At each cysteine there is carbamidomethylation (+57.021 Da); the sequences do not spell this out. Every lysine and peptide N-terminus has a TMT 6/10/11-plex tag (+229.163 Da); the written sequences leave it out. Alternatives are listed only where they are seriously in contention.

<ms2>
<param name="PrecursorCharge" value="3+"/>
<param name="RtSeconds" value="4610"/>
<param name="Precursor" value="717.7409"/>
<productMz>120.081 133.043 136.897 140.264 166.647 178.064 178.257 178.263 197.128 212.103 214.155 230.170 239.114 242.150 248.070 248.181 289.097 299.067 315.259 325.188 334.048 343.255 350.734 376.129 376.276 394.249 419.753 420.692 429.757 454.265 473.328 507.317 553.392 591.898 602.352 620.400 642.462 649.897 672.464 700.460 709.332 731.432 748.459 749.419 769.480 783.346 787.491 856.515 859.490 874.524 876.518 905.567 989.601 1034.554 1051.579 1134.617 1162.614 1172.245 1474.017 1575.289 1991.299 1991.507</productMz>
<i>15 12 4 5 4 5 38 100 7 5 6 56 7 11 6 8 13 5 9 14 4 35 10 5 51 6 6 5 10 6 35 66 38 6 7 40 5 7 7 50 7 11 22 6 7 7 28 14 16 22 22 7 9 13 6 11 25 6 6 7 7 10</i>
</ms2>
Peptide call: LPLFSSCQIQQLMK
Conf.: almost certain
Modifications: only the fixed ones | Chemical formula: C91[13C]8H165N21[15N]2O25S2 | Precursor mass error: +0.5 ppm | Matched intensity: 62%
Marked peaks: 376.276: y1; 507.317: y2; 620.400: y3; 748.459: y4; 876.518: y5; 989.601: y6; 343.255: b1; 553.392: b3; 700.460: b4; 787.491: b5; 874.524: b6; 1034.554: b7; 1162.614: b8; 731.432: y4-NH3; 859.490: y5-NH3; 769.480: b5-H2O; 856.515: b6-H2O; 315.259: a1; 672.464: a4; 1134.617: a8; 214.155: QI-CO internal; 242.150: QI internal; 248.070: SC internal; 289.097: CQ internal; 376.129: SCQ internal; 120.081: imm(F); 133.043: imm(C(cam)); 230.170: tag ion

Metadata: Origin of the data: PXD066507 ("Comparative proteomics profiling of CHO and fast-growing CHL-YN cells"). The sample was prepared from Cricetulus griseus. Sample details: tmt channels: CHO-K1-IgG cells, CHL-YN-IgG cells, lung tissue (triplicates); fraction: 23. Digest: trypsin. The spectra come from Orbitrap Fusion Lumos, and fragmentation was by HCD.